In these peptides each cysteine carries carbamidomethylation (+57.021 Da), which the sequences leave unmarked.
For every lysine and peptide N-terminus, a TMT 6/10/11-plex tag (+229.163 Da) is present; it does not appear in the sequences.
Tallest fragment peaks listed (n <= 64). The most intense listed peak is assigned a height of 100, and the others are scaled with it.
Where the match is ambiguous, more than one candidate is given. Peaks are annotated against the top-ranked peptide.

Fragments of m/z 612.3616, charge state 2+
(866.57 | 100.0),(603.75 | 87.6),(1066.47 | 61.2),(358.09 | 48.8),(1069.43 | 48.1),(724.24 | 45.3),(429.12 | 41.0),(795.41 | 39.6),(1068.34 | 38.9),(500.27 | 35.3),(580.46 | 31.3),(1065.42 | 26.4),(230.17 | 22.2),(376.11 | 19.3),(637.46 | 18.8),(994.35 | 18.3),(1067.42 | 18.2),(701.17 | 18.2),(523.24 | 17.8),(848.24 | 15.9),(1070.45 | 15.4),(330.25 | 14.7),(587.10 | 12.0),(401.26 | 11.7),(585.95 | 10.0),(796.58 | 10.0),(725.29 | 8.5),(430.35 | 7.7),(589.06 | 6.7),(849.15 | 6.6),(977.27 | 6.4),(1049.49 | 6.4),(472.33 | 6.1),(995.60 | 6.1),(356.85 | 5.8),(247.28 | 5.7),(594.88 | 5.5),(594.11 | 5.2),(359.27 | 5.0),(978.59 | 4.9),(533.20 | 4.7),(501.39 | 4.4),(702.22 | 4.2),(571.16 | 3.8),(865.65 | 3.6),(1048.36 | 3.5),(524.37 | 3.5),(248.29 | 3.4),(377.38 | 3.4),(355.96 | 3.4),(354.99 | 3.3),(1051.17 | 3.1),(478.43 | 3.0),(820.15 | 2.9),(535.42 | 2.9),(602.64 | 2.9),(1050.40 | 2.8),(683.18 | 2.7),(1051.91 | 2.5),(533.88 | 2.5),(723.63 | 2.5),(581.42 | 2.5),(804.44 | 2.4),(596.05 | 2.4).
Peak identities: {"y1": 376.11, "y2": 523.24, "y3": 637.46, "y4": 724.24, "y5": 795.41, "y6": 866.57, "b1": 358.09, "b2": 429.12, "b3": 500.27, "b4": 587.10, "b5": 701.17, "b6": 848.24, "b5-H2O": 683.18, "a1": 330.25, "a2": 401.26, "a3": 472.33, "b3+i": 501.39, "y2+i": 524.37, "b5+i": 702.22, "y4+i": 725.29, "y5+i": 796.58, "b6+i": 849.15}
First choice: QAASNFK
P(correct): 99%
Could also be: none
PTMs: only the fixed ones
Calculated mass: 1222.7076 Da
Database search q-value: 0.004
Specificity: one end was not made by the enzyme

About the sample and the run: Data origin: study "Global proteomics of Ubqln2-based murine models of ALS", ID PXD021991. Species in the dataset: Homo sapiens and Mus musculus. Sample details: material: hippocampus; tmt channels: Ubqln2 knockout and wild type littermates mixed; method: TMT10-plex SPS-MS3, Orbitrap Fusion; fraction: 9. Peptides were produced with trypsin as the protease. Ion dissociation was performed by CID. Expect fragment mass errors of up to 0.5 m/z.